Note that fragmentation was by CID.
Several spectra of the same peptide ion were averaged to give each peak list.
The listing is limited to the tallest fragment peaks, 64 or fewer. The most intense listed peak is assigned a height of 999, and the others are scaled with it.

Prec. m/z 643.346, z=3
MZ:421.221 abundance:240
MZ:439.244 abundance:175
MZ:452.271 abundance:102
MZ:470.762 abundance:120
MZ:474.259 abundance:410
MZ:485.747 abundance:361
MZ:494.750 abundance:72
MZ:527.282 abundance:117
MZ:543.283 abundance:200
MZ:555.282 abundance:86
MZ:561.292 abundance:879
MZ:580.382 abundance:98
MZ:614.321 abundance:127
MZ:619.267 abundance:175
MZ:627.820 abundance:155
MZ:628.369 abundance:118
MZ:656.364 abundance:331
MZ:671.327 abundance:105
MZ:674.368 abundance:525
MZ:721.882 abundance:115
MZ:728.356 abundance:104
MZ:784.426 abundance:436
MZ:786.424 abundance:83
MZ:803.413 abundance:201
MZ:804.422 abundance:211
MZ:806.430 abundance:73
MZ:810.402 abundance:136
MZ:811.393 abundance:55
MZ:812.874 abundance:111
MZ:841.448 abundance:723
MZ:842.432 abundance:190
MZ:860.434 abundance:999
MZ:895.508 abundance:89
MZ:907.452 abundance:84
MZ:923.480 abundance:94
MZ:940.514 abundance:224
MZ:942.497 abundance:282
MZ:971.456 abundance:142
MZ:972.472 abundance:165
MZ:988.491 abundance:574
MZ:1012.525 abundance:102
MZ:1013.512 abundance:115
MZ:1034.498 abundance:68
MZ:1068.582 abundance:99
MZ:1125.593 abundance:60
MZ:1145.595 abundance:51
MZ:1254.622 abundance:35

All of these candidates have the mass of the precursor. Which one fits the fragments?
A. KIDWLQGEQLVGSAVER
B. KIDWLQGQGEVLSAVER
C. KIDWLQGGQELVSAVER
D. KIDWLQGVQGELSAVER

KIDWLQGVQGELSAVER, labeled D. The b and y ion matches total 9 for A, 11 for B, 8 for C and 18 for D.

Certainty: confident, 99%
Labelled peaks: [(474.259, "y4"), (561.292, "y5 +S"), (674.368, "y6 +L"), (803.413, "y7 +E"), (860.434, "y8 +G"), (988.491, "y9 +Q"), (494.750, "y9(2+)"), (543.283, "b4"), (656.364, "b5 +L"), (784.426, "b6 +Q"), (841.448, "b7 +G"), (421.221, "b7(2+)"), (940.514, "b8 +V"), (470.762, "b8(2+)"), (1068.582, "b9 +Q"), (1125.593, "b10 +G"), (1254.622, "b11 +E"), (627.820, "b11(2+)"), (842.432, "y8-18"), (971.456, "y9-17"), (485.747, "y9-18(2+)"), (923.480, "b8-17"), (804.422, "b15-17(2+)"), (628.369, "a5"), (972.472, "y9-17+i")]